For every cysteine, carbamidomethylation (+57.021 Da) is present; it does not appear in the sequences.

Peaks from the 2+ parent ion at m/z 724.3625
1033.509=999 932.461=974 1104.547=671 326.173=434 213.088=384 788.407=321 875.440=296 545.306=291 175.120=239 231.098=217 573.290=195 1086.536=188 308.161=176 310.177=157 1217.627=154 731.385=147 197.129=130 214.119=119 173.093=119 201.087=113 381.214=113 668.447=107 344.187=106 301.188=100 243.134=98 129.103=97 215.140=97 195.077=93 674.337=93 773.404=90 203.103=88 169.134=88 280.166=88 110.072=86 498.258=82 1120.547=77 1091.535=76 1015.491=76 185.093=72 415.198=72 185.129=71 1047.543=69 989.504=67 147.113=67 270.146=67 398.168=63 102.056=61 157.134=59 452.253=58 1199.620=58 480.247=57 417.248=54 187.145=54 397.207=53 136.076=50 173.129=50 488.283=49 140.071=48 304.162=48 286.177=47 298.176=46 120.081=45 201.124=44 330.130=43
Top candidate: ETLATGSGWGALER
Certainty: almost certain
Mods: none | Elemental formula: C62H98N18O22 | Monoisotopic mass: 1446.7103 Da | Precursor mass error: +0.1 ppm | Matched intensity: 71% | Backbone bonds with an ion: 12 of 13 | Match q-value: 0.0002 | Measured neutral mass: 1446.710 Da
Fragment annotation: a1+ at 102.056, int. LA-CO at 157.134, int. AT at 173.093, y1+ at 175.120, int. LA at 185.129, int. TL-CO at 187.145, int. TL-H2O at 197.129, a2+ at 203.103, b2-H2O+ at 213.088, int. TL at 215.140, b2+ at 231.098, int. LE at 243.134, int. TLA at 286.177, y2+ at 304.162, b3-H2O+ at 326.173, b4-H2O+ at 397.207, y3+ at 417.248, y4+ at 488.283, b5-H2O+ at 498.258, y5+ at 545.306, b6+ at 573.290, y6+ at 731.385, y7+ at 788.407, y8+ at 875.440, y9+ at 932.461, y10-H2O+ at 1015.491, y10+ at 1033.509, y11-H2O+ at 1086.536, y11+ at 1104.547, y12-H2O+ at 1199.620, y12+ at 1217.627

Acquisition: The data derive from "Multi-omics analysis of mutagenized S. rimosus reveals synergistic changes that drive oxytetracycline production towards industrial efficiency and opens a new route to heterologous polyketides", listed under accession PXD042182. The specimen is from Streptomyces rimosus subsp. rimosus. Sample conditions: material: cells. Digest: trypsin. MS/MS acquired on Q Exactive HF. Fragment peaks have been charge-reduced to 1+ wherever their charge could be determined.